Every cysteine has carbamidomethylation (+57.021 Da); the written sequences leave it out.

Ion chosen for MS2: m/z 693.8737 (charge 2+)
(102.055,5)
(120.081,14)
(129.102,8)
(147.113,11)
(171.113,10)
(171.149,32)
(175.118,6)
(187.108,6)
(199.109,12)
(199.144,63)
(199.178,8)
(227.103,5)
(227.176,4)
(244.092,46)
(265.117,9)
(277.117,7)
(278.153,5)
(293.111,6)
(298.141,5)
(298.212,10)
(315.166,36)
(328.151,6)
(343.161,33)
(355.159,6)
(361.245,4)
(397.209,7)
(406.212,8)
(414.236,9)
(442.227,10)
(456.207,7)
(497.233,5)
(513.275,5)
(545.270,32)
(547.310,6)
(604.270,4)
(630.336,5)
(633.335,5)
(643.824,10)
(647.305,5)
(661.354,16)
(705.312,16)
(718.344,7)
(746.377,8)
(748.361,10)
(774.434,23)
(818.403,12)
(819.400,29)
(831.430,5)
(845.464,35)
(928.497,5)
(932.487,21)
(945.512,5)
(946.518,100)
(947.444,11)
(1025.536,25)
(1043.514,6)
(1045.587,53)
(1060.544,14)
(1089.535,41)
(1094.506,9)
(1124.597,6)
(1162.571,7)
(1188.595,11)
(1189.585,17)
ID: VVAGDGPEALSLMK, tentative, 45%
Assigned peaks:
mz,ion
102.055,immonium E
129.102,y1-H2O
147.113,y1
171.149,a2
199.144,b2
278.153,y2
414.236,a5
442.227,b5
928.497,y9-NH3
945.512,y9
1043.514,y10-NH3
1060.544,y10
1188.595,y12

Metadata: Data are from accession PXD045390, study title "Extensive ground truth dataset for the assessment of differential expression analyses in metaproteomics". The proteins were cleaved with trypsin. Instrument: Orbitrap Exploris 480; fragmentation: HCD.